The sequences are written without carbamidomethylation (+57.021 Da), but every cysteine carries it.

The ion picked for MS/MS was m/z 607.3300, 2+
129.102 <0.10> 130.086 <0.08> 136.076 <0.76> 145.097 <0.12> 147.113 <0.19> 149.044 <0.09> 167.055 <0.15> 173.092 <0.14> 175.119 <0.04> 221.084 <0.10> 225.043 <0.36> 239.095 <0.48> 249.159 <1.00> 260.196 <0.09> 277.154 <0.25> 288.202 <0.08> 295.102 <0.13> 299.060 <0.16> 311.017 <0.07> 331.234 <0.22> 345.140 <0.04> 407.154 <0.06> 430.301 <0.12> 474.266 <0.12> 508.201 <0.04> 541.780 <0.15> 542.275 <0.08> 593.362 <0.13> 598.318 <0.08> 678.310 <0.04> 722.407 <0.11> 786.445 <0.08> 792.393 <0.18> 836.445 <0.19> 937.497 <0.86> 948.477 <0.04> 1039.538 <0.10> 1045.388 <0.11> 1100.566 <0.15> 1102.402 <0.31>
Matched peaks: 147.11 = y(1), 260.20 = y(2), 331.23 = y(3), 430.30 = y(4), 593.36 = y(5), 722.41 = y(6), 836.45 = y(7), 937.50 = y(8), 1100.57 = y(9), 277.15 = b(2), 129.10 = y(1)-H2O, 130.09 = y(1)-NH3, 541.78 = y(9)-H2O++, 542.28 = y(9)-NH3++, 249.16 = a(2), 598.32 = p-H2O++, 345.14 = internal-TNE, 407.15 = internal-NEY, 508.20 = internal-YTNE, 136.08 = immonium Y
First choice: LYTNEYVAIK
Confidence: 0.90
Modified residues: none
Chemical formula: C57H88N12O17
Precursor mass error: +5.3 ppm
Matched intensity: 62%
Residues whose order the peaks leave open: none

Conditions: Sample source (organism): Homo sapiens. Fragmentation method: HCD.